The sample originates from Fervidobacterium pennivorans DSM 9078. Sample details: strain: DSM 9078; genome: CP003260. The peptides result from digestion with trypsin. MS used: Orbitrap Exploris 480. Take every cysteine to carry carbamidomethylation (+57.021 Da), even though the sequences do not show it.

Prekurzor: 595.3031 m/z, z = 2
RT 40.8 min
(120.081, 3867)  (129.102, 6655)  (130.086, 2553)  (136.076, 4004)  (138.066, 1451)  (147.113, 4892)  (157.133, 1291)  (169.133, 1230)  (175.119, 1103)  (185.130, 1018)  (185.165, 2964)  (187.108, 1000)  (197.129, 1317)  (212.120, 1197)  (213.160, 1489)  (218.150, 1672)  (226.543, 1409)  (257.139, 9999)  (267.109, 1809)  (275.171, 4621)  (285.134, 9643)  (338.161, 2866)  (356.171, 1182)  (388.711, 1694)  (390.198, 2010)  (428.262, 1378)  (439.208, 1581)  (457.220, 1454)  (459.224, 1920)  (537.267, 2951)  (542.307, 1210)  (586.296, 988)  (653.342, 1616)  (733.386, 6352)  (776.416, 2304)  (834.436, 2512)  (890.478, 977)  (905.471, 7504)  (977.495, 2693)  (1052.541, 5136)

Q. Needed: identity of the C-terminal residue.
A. The residue is lysine (K).

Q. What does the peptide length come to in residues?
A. A total of 11 residues.

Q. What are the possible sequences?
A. HFATPVFDGAK, near certain

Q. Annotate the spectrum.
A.
147.113 y1 +K
218.150 y2 +A
275.171 y3 +G
390.198 y4 +D
537.267 y5 +F
733.386 y7 +PV
834.436 y8 +T
905.471 y9 +A
1052.541 y10 +F
285.134 b2 +HF
356.171 b3 +A
457.220 b4 +T
653.342 b6 +PV
129.102 y1-H2O
130.086 y1-NH3
338.161 b3-H2O
439.208 b4-H2O
257.139 a2
586.296 parent-H2O++
169.133 int(PV-CO)
197.129 int(PV)
459.224 int(PVFD)
120.081 imm F

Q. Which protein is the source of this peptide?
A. DNA-directed RNA polymerase subunit beta (rpoB, H9UF09), residues 1000 to 1010.

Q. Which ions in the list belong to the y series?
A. y1, y2, y3, y4, y5, y7, y8, y9 and y10.

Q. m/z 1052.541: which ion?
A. The ion y10 accounts for m/z 1052.541: the last 10 residues (FATPVFDGAK), charge 1+.

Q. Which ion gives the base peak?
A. The m/z 257.139 peak is a2, meaning the first 2 residues (HF), charge 1+, minus CO.